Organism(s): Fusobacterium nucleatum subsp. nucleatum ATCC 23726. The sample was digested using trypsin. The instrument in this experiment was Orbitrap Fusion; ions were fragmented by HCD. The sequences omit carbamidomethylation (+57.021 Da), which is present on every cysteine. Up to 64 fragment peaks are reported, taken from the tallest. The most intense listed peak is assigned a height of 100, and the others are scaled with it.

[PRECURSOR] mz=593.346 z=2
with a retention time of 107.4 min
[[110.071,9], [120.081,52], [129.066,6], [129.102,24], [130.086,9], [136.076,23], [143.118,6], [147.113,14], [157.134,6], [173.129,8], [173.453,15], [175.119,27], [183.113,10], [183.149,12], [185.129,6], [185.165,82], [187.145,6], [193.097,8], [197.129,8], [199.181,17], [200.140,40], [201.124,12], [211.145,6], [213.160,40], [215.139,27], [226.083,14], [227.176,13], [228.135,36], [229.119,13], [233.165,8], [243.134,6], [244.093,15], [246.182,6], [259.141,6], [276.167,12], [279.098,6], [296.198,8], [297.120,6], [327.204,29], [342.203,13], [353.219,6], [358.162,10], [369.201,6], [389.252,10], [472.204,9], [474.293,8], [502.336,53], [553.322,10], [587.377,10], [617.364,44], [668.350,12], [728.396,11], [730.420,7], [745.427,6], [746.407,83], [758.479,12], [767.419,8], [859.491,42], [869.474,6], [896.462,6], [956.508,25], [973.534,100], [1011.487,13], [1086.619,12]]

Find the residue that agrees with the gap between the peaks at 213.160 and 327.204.
gap=114.044; residue=asparagine (N); residue mass=114.043

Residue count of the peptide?
Number of residues: 10.

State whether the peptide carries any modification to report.
Negative.

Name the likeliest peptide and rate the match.
VLNIEDLITR
Estimated probability: 0.99
Not ruled out: none

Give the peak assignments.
{"y1+": 175.119, "y2+": 276.167, "y3+": 389.252, "y4+": 502.336, "y5+": 617.364, "y6+": 746.407, "y7+": 859.491, "y8+": 973.534, "y9+": 1086.619, "b2+": 213.160, "b3+": 327.204, "y2-NH3+": 259.141, "y6-H2O+": 728.396, "y8-NH3+": 956.508, "a2+": 185.165, "internal-IT-CO": 187.145, "internal-IT-H2O": 197.129, "internal-LI-CO": 199.181, "internal-LN-CO": 200.140, "internal-DL-CO": 201.124, "internal-IT": 215.139, "internal-LI": 227.176, "internal-LN": 228.135, "internal-DL": 229.119, "internal-IE": 243.134, "internal-DLI": 342.203, "internal-IED": 358.162, "internal-NIED": 472.204}